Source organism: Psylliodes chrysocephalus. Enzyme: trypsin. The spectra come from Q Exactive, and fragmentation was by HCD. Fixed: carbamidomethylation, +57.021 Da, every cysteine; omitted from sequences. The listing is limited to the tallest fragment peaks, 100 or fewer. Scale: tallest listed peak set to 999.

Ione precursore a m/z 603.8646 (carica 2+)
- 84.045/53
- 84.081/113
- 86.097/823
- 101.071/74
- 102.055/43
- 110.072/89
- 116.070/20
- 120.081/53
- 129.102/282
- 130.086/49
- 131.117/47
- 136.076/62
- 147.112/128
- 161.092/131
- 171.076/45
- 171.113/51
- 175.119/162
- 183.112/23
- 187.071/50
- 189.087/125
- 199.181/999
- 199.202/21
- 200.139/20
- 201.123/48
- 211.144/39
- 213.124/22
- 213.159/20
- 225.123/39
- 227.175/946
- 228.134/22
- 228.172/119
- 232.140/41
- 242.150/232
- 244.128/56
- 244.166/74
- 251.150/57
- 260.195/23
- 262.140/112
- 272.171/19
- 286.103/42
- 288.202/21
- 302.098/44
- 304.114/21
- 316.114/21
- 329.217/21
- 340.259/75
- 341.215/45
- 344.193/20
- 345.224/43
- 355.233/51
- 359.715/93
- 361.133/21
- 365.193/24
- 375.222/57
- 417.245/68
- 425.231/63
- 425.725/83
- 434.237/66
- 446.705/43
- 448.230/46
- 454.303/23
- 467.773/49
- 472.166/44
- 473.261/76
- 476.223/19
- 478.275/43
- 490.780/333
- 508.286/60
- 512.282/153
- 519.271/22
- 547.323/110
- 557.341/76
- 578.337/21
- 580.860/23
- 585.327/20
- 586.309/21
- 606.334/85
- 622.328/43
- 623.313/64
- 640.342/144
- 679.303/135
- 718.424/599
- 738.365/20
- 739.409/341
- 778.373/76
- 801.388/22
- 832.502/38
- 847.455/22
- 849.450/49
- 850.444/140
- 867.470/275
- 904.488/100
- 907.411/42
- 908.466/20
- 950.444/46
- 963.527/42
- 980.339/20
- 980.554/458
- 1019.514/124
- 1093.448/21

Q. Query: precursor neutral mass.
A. It comes to 1205.715 Da, via (m/z − 1.00728) × 2.

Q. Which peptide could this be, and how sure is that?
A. LLLQVQHIS[+27.9949]K, probability 0.90

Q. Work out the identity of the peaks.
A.
y1: 147.112
y2: 262.140
y3: 375.222
y4: 512.282
y5: 640.342
y6: 739.409
y7: 867.470
y7 2+: 434.237
y8: 980.554
y8 2+: 490.780
y9 2+: 547.323
b2: 227.175
b3: 340.259
b7: 832.502
y1-H2O: 129.102
y1-NH3: 130.086
y2-H2O: 244.128
y5-H2O: 622.328
y5-NH3: 623.313
y7-H2O: 849.450
y7-NH3: 850.444
y7-H2O 2+: 425.231
y7-NH3 2+: 425.725
y8-NH3: 963.527
a2: 199.181
internal QV-CO: 200.139
internal QV: 228.134
internal LQ: 242.150
internal HI: 251.150
internal LQV: 341.215
internal LLQ: 355.233
internal VQH: 365.193
internal LLQV: 454.303
internal VQHI: 478.275
imm(Q-NH3): 84.045
imm(K-NH3): 84.081
imm(L/I): 86.097
imm(Q): 101.071
imm(H): 110.072

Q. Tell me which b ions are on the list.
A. b2, b3 and b7.

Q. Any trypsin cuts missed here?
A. None were missed.

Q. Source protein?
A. ADP/ATP translocase (PSYICH_LOCUS1589, A0A9P0G7R3), residues 35 to 44.

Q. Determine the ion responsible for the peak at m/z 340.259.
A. The peak at m/z 340.259 is assigned to b3, which represents the first 3 residues (LLL), charge 1+.